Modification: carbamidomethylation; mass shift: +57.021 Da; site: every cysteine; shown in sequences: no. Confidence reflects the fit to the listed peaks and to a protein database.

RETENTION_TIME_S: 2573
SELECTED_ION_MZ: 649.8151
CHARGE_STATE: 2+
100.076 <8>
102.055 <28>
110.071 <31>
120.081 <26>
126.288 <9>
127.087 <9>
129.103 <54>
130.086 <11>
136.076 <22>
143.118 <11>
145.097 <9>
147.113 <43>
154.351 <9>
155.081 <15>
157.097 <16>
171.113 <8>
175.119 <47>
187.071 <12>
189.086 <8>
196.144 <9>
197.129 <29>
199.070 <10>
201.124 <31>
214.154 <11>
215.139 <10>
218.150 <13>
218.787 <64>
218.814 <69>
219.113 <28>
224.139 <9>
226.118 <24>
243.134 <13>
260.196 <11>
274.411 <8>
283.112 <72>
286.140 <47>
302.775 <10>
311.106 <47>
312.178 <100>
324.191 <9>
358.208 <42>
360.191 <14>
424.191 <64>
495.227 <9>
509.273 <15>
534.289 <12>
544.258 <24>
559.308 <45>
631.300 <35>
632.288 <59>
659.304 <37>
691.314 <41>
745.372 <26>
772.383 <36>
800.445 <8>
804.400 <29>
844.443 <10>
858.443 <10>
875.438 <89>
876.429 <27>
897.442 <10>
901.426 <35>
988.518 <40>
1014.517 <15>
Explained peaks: 175.119 -> y1; 312.178 -> y2; 691.314 -> y5; 804.400 -> y6; 875.438 -> y7; 988.518 -> y8; 311.106 -> b2; 424.191 -> b3; 495.227 -> b4; 360.191 -> b3-CH4SO; 283.112 -> a2; 110.071 -> Imm-H; 136.076 -> Imm-Y
Peptide: M[Oxidation]YIALTYDHR
Estimated probability: 99%
Modifications: oxidation on M1
Error: +2.4 ppm
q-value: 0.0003
Protein: Dihydrolipoyllysine-residue succinyltransferase component of 2-oxoglutarate dehydrogenase complex, mitochondrial (Dlst, Q9VGQ1)

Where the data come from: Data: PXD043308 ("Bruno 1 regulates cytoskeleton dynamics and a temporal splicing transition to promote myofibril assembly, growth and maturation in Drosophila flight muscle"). This sample is of Drosophila melanogaster origin. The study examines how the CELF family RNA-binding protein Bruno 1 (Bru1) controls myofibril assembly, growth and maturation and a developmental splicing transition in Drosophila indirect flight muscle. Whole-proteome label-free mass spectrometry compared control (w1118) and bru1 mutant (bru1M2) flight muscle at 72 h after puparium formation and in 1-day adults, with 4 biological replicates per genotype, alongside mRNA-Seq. Sample conditions: material: flight muscle. Proteins were subjected to digestion with trypsin. Instrument and fragmentation method: Q Exactive HF, HCD.